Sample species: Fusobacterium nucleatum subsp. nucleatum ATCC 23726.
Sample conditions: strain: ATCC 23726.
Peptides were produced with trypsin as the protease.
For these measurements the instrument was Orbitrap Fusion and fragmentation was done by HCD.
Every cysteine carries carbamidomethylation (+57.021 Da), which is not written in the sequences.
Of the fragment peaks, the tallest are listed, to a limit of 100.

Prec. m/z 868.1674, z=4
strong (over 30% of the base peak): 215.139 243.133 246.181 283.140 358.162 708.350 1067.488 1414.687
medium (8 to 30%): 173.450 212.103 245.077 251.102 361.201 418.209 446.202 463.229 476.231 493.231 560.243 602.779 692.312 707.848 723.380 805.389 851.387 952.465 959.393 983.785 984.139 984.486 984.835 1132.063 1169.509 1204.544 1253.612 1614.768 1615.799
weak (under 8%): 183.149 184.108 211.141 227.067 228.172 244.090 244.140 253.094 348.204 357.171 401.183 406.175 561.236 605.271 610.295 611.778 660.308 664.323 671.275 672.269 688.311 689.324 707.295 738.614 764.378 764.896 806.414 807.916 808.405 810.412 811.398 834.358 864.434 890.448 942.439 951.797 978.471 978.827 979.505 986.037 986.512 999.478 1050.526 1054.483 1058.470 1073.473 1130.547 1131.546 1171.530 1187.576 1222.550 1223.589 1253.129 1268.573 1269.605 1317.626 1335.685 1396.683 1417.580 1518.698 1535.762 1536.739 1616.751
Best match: IEDYPNAYNQYKNEISLPLHDFLSEDDVK
Reliability: confident, 99%
Modified residues: none; Formula: C156H229N37O53; Theoretical neutral mass: 3468.6361 Da; Error: +1.3 ppm; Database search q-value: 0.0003; Protein match: DegT/DnrJ/EryC1/StrS aminotransferase family protein (HMPREF0397_1958, D5RFH3); Location: 371-399; Stretches of unproven order: I1-E2, Y4-Q10, Y11-E14, V28-K29
Ions assigned:
| m/z | ion |
|---|---|
| 246.18 | y2 |
| 361.20 | y3 |
| 476.23 | y4 |
| 605.27 | y5 |
| 692.31 | y6 |
| 805.39 | y7 |
| 952.47 | y8 |
| 1067.49 | y9 |
| 1204.54 | y10 |
| 602.78 | y10^2+ |
| 1317.63 | y11 |
| 1414.69 | y12 |
| 707.85 | y12^2+ |
| 764.38 | y13^2+ |
| 807.92 | y14^2+ |
| 864.43 | y15^2+ |
| 1131.55 | y19^2+ |
| 243.13 | b2 |
| 358.16 | b3 |
| 228.17 | y2-H2O |
| 1396.68 | y12-H2O |
| 215.14 | a2 |
| 184.11 | int(PN-CO) |
| 212.10 | int(PN) |
| 227.07 | int(ED-H2O) |
| 244.09 | int(NE) |
| 245.08 | int(ED) |
| 253.09 | int(HD) |
| 283.14 | int(PNA) |
| 348.20 | int(PLH) |
| 446.20 | int(YPNA) |
| 463.23 | int(PLHD) |
| 560.24 | int(PNAYN) |
| 610.30 | int(PLHDF) |
| 723.38 | int(PLHDFL) |
| 708.35 | y12^2+ iso1 |